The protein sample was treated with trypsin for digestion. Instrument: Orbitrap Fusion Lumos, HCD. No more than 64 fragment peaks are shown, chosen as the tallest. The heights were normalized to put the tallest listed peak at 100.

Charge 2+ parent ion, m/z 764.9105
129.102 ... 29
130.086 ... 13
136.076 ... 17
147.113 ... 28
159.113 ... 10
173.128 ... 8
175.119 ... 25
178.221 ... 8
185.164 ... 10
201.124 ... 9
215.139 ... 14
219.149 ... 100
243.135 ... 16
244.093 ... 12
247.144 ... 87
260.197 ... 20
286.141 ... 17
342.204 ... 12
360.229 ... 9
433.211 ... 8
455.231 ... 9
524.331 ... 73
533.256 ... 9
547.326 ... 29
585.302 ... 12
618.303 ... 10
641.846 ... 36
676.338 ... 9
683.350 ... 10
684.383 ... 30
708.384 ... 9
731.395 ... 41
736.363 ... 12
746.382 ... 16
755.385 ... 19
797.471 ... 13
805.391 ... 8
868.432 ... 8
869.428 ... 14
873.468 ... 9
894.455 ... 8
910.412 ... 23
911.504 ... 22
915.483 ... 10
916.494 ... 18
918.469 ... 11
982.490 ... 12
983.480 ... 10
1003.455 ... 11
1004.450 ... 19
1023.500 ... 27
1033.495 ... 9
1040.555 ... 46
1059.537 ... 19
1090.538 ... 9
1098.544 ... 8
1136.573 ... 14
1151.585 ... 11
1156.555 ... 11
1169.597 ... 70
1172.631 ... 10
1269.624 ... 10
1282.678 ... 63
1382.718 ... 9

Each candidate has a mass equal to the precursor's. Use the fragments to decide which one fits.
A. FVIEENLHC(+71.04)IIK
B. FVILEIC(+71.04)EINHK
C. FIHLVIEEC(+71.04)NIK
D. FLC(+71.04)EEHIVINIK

(A)
Counting the matched b and y ions gives 17 for A, 8 for B, 4 for C and 4 for D.

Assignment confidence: very likely, 90%
Assignments:
  129.102 y1-H2O
  130.086 y1-NH3
  147.113 y1
  215.139 internal IE-CO
  219.149 a2
  243.135 internal IE
  244.093 internal EN
  247.144 b2
  260.197 y2
  342.204 internal VIE
  360.229 b3
  547.326 y4
  585.302 y9²⁺
  641.846 y10²⁺
  683.350 b11-NH3²⁺
  684.383 y5
  797.471 y6
  911.504 y7
  982.490 b8
  1040.555 y8
  1151.585 y9-H2O
  1156.555 b9
  1169.597 y9
  1269.624 b10
  1282.678 y10
  1382.718 b11